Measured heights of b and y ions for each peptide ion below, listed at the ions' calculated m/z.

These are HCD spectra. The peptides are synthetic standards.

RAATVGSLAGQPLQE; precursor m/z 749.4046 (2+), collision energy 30
peak_mz:276.119 | intensity:290 | assignment:y2
peak_mz:299.183 | intensity:20 | assignment:b3
peak_mz:378.722 | intensity:50 | assignment:b8++
peak_mz:389.203 | intensity:40 | assignment:y3
peak_mz:400.230 | intensity:30 | assignment:b4
peak_mz:414.240 | intensity:90 | assignment:b9++
peak_mz:442.751 | intensity:50 | assignment:b10++
peak_mz:486.256 | intensity:619 | assignment:y4
peak_mz:499.299 | intensity:60 | assignment:b5
peak_mz:506.780 | intensity:60 | assignment:b11++
peak_mz:555.307 | intensity:90 | assignment:b12++
peak_mz:556.320 | intensity:20 | assignment:b6
peak_mz:611.849 | intensity:10 | assignment:b13++
peak_mz:614.314 | intensity:10 | assignment:y5
peak_mz:643.352 | intensity:60 | assignment:b7
peak_mz:675.878 | intensity:10 | assignment:b14++
peak_mz:742.373 | intensity:10 | assignment:y7
peak_mz:756.436 | intensity:120 | assignment:b8
peak_mz:827.473 | intensity:180 | assignment:b9
peak_mz:884.495 | intensity:90 | assignment:b10
peak_mz:1012.553 | intensity:999 | assignment:b11
peak_mz:1222.690 | intensity:190 | assignment:b13

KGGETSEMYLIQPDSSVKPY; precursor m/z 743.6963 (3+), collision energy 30
peak_mz:182.081 | intensity:20 | assignment:y1
peak_mz:279.134 | intensity:709 | assignment:y2
peak_mz:372.188 | intensity:20 | assignment:b4
peak_mz:407.229 | intensity:370 | assignment:y3
peak_mz:410.679 | intensity:40 | assignment:b8++
peak_mz:446.724 | intensity:579 | assignment:y8++
peak_mz:473.235 | intensity:30 | assignment:b5
peak_mz:492.211 | intensity:190 | assignment:b9++
peak_mz:506.297 | intensity:50 | assignment:y4
peak_mz:510.753 | intensity:40 | assignment:y9++
peak_mz:548.753 | intensity:150 | assignment:b10++
peak_mz:560.267 | intensity:20 | assignment:b6
peak_mz:593.329 | intensity:50 | assignment:y5
peak_mz:605.295 | intensity:30 | assignment:b11++
peak_mz:680.361 | intensity:170 | assignment:y6
peak_mz:689.310 | intensity:140 | assignment:b7
peak_mz:795.388 | intensity:100 | assignment:y7
peak_mz:820.351 | intensity:480 | assignment:b8
peak_mz:892.441 | intensity:999 | assignment:y8
peak_mz:983.414 | intensity:749 | assignment:b9
peak_mz:1020.500 | intensity:100 | assignment:y9
peak_mz:1096.498 | intensity:849 | assignment:b10
peak_mz:1133.584 | intensity:60 | assignment:y10
peak_mz:1209.582 | intensity:290 | assignment:b11
peak_mz:1246.668 | intensity:20 | assignment:y11
peak_mz:1337.641 | intensity:110 | assignment:b12

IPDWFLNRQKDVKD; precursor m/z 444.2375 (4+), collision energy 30
peak_mz:134.045 | intensity:160 | assignment:y1
peak_mz:211.144 | intensity:40 | assignment:b2
peak_mz:262.140 | intensity:330 | assignment:y2
peak_mz:326.171 | intensity:20 | assignment:b3
peak_mz:361.208 | intensity:340 | assignment:y3
peak_mz:444.749 | intensity:70 | assignment:y7++
peak_mz:476.235 | intensity:70 | assignment:y4
peak_mz:483.593 | intensity:60 | assignment:y11+++
peak_mz:501.770 | intensity:220 | assignment:y8++
peak_mz:521.935 | intensity:80 | assignment:y12+++
peak_mz:554.286 | intensity:999 | assignment:y13+++
peak_mz:558.312 | intensity:300 | assignment:y9++
peak_mz:631.846 | intensity:460 | assignment:y10++
peak_mz:649.854 | intensity:30 | assignment:b10++
peak_mz:707.367 | intensity:60 | assignment:b11++
peak_mz:724.886 | intensity:539 | assignment:y11++
peak_mz:782.399 | intensity:569 | assignment:y12++
peak_mz:1115.617 | intensity:30 | assignment:y9

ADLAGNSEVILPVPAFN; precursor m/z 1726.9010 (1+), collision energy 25
peak_mz:448.219 | intensity:739 | assignment:y4
peak_mz:542.257 | intensity:40 | assignment:b6
peak_mz:629.289 | intensity:50 | assignment:b7
peak_mz:644.340 | intensity:989 | assignment:y6
peak_mz:757.424 | intensity:859 | assignment:y7
peak_mz:758.332 | intensity:110 | assignment:b8
peak_mz:857.400 | intensity:440 | assignment:b9
peak_mz:870.508 | intensity:160 | assignment:y8
peak_mz:970.484 | intensity:879 | assignment:b10
peak_mz:1083.568 | intensity:999 | assignment:b11
peak_mz:1180.621 | intensity:100 | assignment:b12
peak_mz:1279.689 | intensity:480 | assignment:b13
peak_mz:1447.779 | intensity:30 | assignment:b15

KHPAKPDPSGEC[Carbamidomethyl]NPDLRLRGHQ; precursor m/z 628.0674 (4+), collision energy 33
peak_mz:147.076 | intensity:50 | assignment:y1
peak_mz:249.133 | intensity:90 | assignment:y4++
peak_mz:266.161 | intensity:290 | assignment:b2
peak_mz:387.716 | intensity:120 | assignment:b7++
peak_mz:434.251 | intensity:20 | assignment:b4
peak_mz:440.267 | intensity:619 | assignment:y7++
peak_mz:546.307 | intensity:20 | assignment:y9++
peak_mz:562.346 | intensity:10 | assignment:b5
peak_mz:579.281 | intensity:280 | assignment:y15+++
peak_mz:603.329 | intensity:20 | assignment:y10++
peak_mz:617.624 | intensity:10 | assignment:y16+++
peak_mz:649.974 | intensity:60 | assignment:y17+++
peak_mz:683.344 | intensity:80 | assignment:y11++
peak_mz:692.673 | intensity:190 | assignment:y18+++
peak_mz:716.352 | intensity:50 | assignment:y19+++
peak_mz:742.711 | intensity:30 | assignment:b20+++
peak_mz:747.865 | intensity:30 | assignment:y12++
peak_mz:748.703 | intensity:889 | assignment:y20+++
peak_mz:774.426 | intensity:50 | assignment:b7
peak_mz:776.376 | intensity:160 | assignment:y13++
peak_mz:788.398 | intensity:80 | assignment:b21+++
peak_mz:794.389 | intensity:90 | assignment:y21+++
peak_mz:815.868 | intensity:30 | assignment:b15++
peak_mz:819.892 | intensity:130 | assignment:y14++
peak_mz:868.418 | intensity:999 | assignment:y15++
peak_mz:879.527 | intensity:30 | assignment:y7
peak_mz:925.932 | intensity:50 | assignment:y16++
peak_mz:974.458 | intensity:519 | assignment:y17++
peak_mz:1038.506 | intensity:10 | assignment:y18++
peak_mz:1074.024 | intensity:20 | assignment:y19++

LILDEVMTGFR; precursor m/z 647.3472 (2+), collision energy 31
peak_mz:175.119 | intensity:30 | assignment:y1
peak_mz:227.175 | intensity:559 | assignment:b2
peak_mz:322.187 | intensity:10 | assignment:y2
peak_mz:340.259 | intensity:40 | assignment:b3
peak_mz:379.209 | intensity:90 | assignment:y3
peak_mz:455.286 | intensity:30 | assignment:b4
peak_mz:480.257 | intensity:130 | assignment:y4
peak_mz:534.263 | intensity:20 | assignment:y9++
peak_mz:584.329 | intensity:20 | assignment:b5
peak_mz:611.297 | intensity:310 | assignment:y5
peak_mz:710.365 | intensity:210 | assignment:y6
peak_mz:839.408 | intensity:250 | assignment:y7
peak_mz:954.435 | intensity:539 | assignment:y8
peak_mz:1067.519 | intensity:999 | assignment:y9
peak_mz:1180.603 | intensity:50 | assignment:y10

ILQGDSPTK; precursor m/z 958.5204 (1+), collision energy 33
peak_mz:147.113 | intensity:140 | assignment:y1
peak_mz:227.175 | intensity:120 | assignment:b2
peak_mz:248.160 | intensity:180 | assignment:y2
peak_mz:345.213 | intensity:969 | assignment:y3
peak_mz:355.234 | intensity:110 | assignment:b3
peak_mz:432.245 | intensity:999 | assignment:y4
peak_mz:527.282 | intensity:50 | assignment:b5
peak_mz:547.272 | intensity:110 | assignment:y5
peak_mz:604.294 | intensity:529 | assignment:y6
peak_mz:614.314 | intensity:110 | assignment:b6
peak_mz:732.352 | intensity:300 | assignment:y7
peak_mz:845.436 | intensity:290 | assignment:y8